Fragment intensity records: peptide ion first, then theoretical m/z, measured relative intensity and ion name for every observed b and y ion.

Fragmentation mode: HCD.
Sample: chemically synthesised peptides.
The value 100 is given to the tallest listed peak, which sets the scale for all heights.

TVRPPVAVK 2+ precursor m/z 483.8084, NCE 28
[
147.113[52] (y1)
201.123[5] (b2)
246.181[20] (y2)
276.169[2] (b5^2)
317.218[10] (y3)
325.703[6] (b6^2)
357.224[12] (b3)
361.221[17] (b7^2)
410.756[5] (b8^2)
610.392[13] (y6)
650.398[23] (b6)
721.436[100] (b7)
766.493[6] (y7)
820.504[73] (b8)
]

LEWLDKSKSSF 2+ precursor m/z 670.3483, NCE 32
[
166.086[58] (y1)
243.134[69] (b2)
253.118[37] (y2)
340.150[12] (y3)
429.213[50] (b3)
456.245[8] (y8^2)
468.245[21] (y4)
542.297[8] (b4)
549.285[100] (y9^2)
555.277[29] (y5)
587.809[7] (b10^2)
613.806[21] (y10^2)
683.372[37] (y6)
798.399[85] (y7)
872.451[9] (b7)
911.483[71] (y8)
1000.546[7] (b8)
1097.563[48] (y9)
]

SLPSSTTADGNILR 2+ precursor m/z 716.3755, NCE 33
[
175.119[17] (y1)
201.123[14] (b2)
288.203[7] (y2)
298.176[2] (b3)
401.287[3] (y3)
515.330[1] (y4)
572.352[46] (y5)
616.318[100] (y12^2)
672.859[1] (y13^2)
687.378[28] (y6)
758.416[38] (y7)
859.463[42] (y8)
960.511[29] (y9)
1047.543[43] (y10)
1134.575[42] (y11)
1144.548[5] (b12)
1231.628[30] (y12)
]

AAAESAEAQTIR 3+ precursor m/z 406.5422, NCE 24
[
143.081[100] (b2)
175.119[22] (y1)
214.119[26] (b3)
389.251[37] (y3)
430.193[13] (b5)
501.230[21] (b6)
517.309[29] (y4)
588.346[32] (y5)
630.273[20] (b7)
717.389[10] (y6)
875.458[14] (y8)
]

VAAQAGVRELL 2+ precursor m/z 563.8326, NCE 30
[
132.102[12] (y1)
171.113[74] (b2)
242.150[23] (b3)
245.186[4] (y2)
370.208[14] (b4)
377.222[1] (b8^2)
441.246[9] (b5)
441.743[16] (b9^2)
443.261[9] (y8^2)
478.780[5] (y9^2)
498.285[3] (b10^2)
514.298[2] (y10^2)
530.330[16] (y4)
597.336[2] (b7)
629.398[7] (y5)
686.420[78] (y6)
753.437[3] (b8)
757.457[100] (y7)
882.479[12] (b9)
885.515[32] (y8)
956.552[47] (y9)
995.563[4] (b10)
1027.589[16] (y10)
]

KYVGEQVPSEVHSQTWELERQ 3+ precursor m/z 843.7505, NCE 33
[
147.076[36] (y1)
292.166[68] (b2)
303.178[77] (y2)
391.234[77] (b3)
432.220[27] (y3)
448.255[9] (b4)
545.304[59] (y4)
559.280[9] (b10^2)
577.298[32] (b5)
657.315[77] (y10^2)
674.347[45] (y5)
677.344[27] (b12^2)
705.357[32] (b6)
706.849[18] (y11^2)
720.859[9] (b13^2)
771.371[9] (y12^2)
784.889[9] (b14^2)
804.425[68] (b7)
814.887[9] (y13^2)
835.413[14] (b15^2)
860.426[55] (y6)
863.413[100] (y14^2)
912.947[14] (y15^2)
961.474[59] (y7)
1049.516[5] (b18^2)
1070.009[14] (y18^2)
1089.532[50] (y8)
1117.552[23] (b10)
1119.543[18] (y19^2)
1176.564[100] (y9)
1216.621[23] (b11)
1313.623[18] (y10)
]

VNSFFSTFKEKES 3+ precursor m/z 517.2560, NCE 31
[
106.050[18] (y1)
214.119[65] (b2)
301.151[11] (b3)
363.187[22] (y3)
384.200[4] (y6^2)
434.724[12] (y7^2)
478.240[26] (y8^2)
492.230[18] (y4)
551.774[100] (y9^2)
594.290[4] (b10^2)
620.325[28] (y5)
625.309[40] (y10^2)
668.825[87] (y11^2)
725.846[63] (y12^2)
767.393[29] (y6)
868.441[42] (y7)
955.473[67] (y8)
1102.542[50] (y9)
1249.610[8] (y10)
]

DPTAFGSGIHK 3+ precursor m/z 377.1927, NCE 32
[
142.589[3] (y2^2)
147.113[100] (y1)
199.132[5] (y3^2)
213.087[19] (b2)
227.642[8] (y4^2)
271.158[23] (y5^2)
284.172[80] (y2)
299.669[16] (y6^2)
314.135[13] (b3)
373.203[25] (y7^2)
385.172[11] (b4)
397.256[11] (y3)
408.722[4] (y8^2)
454.277[41] (y4)
541.309[31] (y5)
598.331[83] (y6)
745.399[37] (y7)
816.436[9] (y8)
]

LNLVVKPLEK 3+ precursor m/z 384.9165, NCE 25
[
147.113[17] (y1)
228.134[83] (b2)
243.650[15] (y4^2)
276.155[10] (y2)
307.697[7] (y5^2)
341.218[14] (b3)
357.231[34] (y6^2)
389.239[5] (y3)
406.766[49] (y7^2)
440.287[6] (b4)
463.308[73] (y8^2)
486.292[100] (y4)
520.329[75] (y9^2)
539.355[2] (b5)
614.387[37] (y5)
713.456[74] (y6)
812.524[43] (y7)
]

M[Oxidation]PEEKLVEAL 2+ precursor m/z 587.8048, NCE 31
[
132.102[100] (y1)
203.139[84] (y2)
245.095[25] (b2)
332.182[13] (y3)
374.138[16] (b3)
486.739[13] (b8^2)
503.181[17] (b4)
514.287[22] (y9^2)
522.258[22] (b9^2)
631.276[14] (b5)
672.429[10] (y6)
744.360[30] (b6)
801.472[11] (y7)
843.428[23] (b7)
930.514[19] (y8)
972.471[30] (b8)
1027.567[21] (y9)
1043.508[12] (b9)
]

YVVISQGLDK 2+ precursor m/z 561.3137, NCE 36
[
147.113[7] (y1)
262.140[20] (y2)
263.139[93] (b2)
362.207[15] (b3)
375.224[11] (y3)
432.245[37] (y4)
560.304[12] (y5)
647.336[97] (y6)
760.420[62] (y7)
859.488[100] (y8)
860.488[38] (b8)
958.557[11] (y9)
]

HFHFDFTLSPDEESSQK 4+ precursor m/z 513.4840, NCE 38
[
147.113[47] (y1)
225.121[10] (y4^2)
275.171[16] (y2)
285.135[52] (b2)
342.648[100] (b5^2)
362.203[25] (y3)
378.179[3] (b9^3)
416.182[30] (b6^2)
422.194[22] (b3)
449.235[52] (y4)
460.204[27] (y8^2)
466.706[39] (b7^2)
523.248[4] (b8^2)
560.262[14] (y10^2)
566.764[3] (b9^2)
569.262[9] (b4)
578.278[26] (y5)
684.289[48] (b5)
707.321[30] (y6)
822.348[32] (y7)
831.357[20] (b6)
919.400[10] (y8)
932.405[19] (b7)
1132.521[2] (b9)
]